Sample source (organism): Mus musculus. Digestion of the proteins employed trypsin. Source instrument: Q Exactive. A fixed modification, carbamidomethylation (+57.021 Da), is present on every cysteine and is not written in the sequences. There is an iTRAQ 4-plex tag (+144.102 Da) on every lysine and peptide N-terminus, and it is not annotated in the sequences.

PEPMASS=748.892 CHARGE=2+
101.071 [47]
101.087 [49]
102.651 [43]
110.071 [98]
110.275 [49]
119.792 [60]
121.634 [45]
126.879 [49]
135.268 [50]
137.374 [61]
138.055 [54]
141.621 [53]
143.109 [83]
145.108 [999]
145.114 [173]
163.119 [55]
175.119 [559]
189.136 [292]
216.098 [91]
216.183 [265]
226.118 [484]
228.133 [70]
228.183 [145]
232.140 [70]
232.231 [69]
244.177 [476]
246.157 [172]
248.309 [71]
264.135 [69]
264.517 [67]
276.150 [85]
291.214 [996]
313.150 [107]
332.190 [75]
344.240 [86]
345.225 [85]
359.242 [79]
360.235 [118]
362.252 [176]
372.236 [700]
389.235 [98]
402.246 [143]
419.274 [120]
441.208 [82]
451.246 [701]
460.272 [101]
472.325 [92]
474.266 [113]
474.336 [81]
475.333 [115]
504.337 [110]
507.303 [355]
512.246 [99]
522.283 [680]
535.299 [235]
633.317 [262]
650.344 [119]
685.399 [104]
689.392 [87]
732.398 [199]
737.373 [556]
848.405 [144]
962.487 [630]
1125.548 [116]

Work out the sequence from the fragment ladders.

Precursor record: m/z 748.892 | charge 2+ | neutral mass 1495.769 Da.

The y ions, taken from the C-terminus, build up from water plus a proton (19.018):
y1 291.214: +272.196 = K(+144.10)
y2 451.246: +160.032 = C(+57.02)
y3 522.283: +71.037 = A
y4 650.344: +128.061 = Q
y5 737.373: +87.029 = S
y7 962.487: +225.114 = a gap that could be P + Q
y8 1125.548: +163.061 = Y
Delta mass, final y ion to intact peptide (MH+): 371.23 = a gap that could be A + R, or L/I + N, or Q + V, after taking off the terminal +144.10

From a start of one proton (1.007), the b ions read from the N-terminal end:
b1 244.177: +243.170 = V with the terminal +144.10
b2 372.236: +128.059 = Q
b3 535.299: +163.063 = Y

Combined: VQY<225.114>SQACK. These steps give only the mass of each gap.

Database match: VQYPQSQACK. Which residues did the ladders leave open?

Gap 225.114 -> PQ (225.111)
Whole peptide: calculated 1495.770 Da, measured 1495.769.

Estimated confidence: 0.99
Matched peaks: imm Q at 101.071 | cleaved tag at 145.108 | int QS at 216.098 | a1 at 216.183 | int PQ at 226.118 | b1 at 244.177 | y1 at 291.214 | int PQS at 313.150 | a2 at 344.240 | b2 at 372.236 | int PQSQ at 441.208 | y2 at 451.246 | a3 at 507.303 | int PQSQA at 512.246 | y3 at 522.283 | b3 at 535.299 | y4-NH3 at 633.317 | y4 at 650.344 | y5 at 737.373 | y6-NH3 at 848.405 | y7 at 962.487 | y8 at 1125.548